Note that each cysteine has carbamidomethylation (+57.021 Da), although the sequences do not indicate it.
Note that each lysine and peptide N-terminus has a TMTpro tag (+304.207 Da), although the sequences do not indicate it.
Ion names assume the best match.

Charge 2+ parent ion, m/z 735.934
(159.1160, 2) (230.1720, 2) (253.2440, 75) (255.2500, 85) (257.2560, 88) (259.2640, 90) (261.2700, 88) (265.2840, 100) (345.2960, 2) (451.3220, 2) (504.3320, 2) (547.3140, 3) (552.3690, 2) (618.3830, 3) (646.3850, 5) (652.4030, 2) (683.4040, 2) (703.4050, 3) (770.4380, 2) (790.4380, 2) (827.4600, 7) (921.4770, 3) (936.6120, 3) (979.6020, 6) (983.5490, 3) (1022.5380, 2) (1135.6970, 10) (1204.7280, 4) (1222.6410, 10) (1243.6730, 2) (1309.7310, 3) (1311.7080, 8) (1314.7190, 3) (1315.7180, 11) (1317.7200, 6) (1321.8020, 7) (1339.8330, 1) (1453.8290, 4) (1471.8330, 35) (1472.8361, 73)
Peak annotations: 936.6120 is b3 | 504.3320 is b4^2 | 1135.6970 is b5 | 1321.8020 is b7 | 1204.7280 is b6-H2O | 652.4030 is b7-H2O^2
Ranked matches: {"KAQAQSVM": 0.90}
PTMs: only the fixed ones
Explained intensity: 4%
Order taken from the database: K1-Q3, S6-V7
Likely co-fragmented peptide: GGAGVGSMTK (2+), giving 451.3220 is y1 | 547.3140 is b4 | 552.3690 is y2 | 646.3850 is b5 | 683.4040 is y3 | 703.4050 is b6 | 770.4380 is y4 | 790.4380 is b7 | 827.4600 is y5 | 921.4770 is b8 | 983.5490 is y7

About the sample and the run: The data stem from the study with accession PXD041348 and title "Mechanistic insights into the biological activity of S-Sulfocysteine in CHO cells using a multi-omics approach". The specimen is from Cricetulus griseus. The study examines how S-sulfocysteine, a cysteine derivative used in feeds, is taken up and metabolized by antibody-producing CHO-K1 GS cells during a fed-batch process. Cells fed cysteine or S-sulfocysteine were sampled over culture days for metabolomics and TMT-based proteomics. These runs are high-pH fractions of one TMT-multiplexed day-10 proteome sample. Protease: trypsin. Recorded on timsTOF Pro.